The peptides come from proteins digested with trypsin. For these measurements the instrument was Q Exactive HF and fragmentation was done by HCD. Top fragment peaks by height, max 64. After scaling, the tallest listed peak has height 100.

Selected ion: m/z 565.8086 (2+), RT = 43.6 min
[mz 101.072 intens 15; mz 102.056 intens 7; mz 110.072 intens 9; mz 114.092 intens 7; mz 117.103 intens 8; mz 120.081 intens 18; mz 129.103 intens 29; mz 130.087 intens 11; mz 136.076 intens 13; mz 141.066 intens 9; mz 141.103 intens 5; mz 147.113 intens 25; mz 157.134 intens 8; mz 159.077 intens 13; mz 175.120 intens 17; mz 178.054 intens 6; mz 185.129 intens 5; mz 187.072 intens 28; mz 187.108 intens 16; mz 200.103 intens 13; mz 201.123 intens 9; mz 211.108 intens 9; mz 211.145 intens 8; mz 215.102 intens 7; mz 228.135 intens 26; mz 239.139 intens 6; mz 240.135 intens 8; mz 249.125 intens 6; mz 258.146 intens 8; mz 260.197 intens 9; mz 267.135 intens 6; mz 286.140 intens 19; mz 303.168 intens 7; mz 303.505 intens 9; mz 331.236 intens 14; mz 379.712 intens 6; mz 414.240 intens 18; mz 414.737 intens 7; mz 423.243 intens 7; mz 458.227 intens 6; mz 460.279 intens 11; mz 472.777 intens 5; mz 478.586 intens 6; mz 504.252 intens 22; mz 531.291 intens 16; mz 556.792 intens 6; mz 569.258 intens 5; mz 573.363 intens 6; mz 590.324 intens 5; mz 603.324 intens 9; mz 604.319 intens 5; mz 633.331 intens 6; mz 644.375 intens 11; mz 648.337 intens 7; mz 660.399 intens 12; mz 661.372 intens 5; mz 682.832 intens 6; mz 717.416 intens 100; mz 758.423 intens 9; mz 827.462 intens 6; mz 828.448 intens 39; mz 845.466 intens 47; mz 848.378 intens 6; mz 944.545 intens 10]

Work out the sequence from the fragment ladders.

Precursor record: m/z 565.8086 | charge 2+ | neutral mass 1129.603 Da.

From a start of water plus a proton (19.018), the y ions read from the C-terminal end:
y1 147.113: +128.095 = K
y2 260.197: +113.084 = L/I
y3 331.236: +71.039 = A
y4 460.279: +129.043 = E
y5 573.363: +113.084 = L/I
y6 660.399: +87.036 = S
y7 717.416: +57.017 = G
y9 944.545: +227.129 = perhaps A + R, or L/I + N, or Q + V (order unknown)
Step from the last y ion to MH+: 186.06 = perhaps W, or A + D, or E + G (order unknown)

b ladder, read from the N-terminal end, beginning with a proton (1.007):
b? 187.072: +186.065 = perhaps W, or A + D, or E + G (order unknown)
b? 286.140: +99.068 = V

The complement of y 717.416 lies 128.06 from b 286.140: Q

These steps get as far as {186.065}VQGSLEALK, leaving the gaps open. L is written for L/I.

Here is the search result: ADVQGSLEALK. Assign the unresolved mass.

Gap 186.065 -> AD (186.064)
The peptide's calculated mass is 1129.598 Da.

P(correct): 99%
Annotation: 717.416 y7 | 828.448 y8-NH3 | 129.103 y1-H2O | 187.072 b2 | 228.135 internal VQ | 147.113 y1 | 286.140 b3 | 414.240 y8-H2O(2+) | 187.108 internal DV-CO | 101.072 immonium Q | 331.236 y3 | 159.077 a2 | 660.399 y6 | 460.279 y4 | 130.087 y1-NH3 | 944.545 y9 | 201.123 internal SL | 260.197 y2 | 157.134 internal AL-CO | 258.146 a3 | 423.243 y8(2+) | 215.102 internal DV | 102.056 immonium E | 827.462 y8-H2O | 573.363 y5 | 472.777 y9(2+) | 185.129 internal AL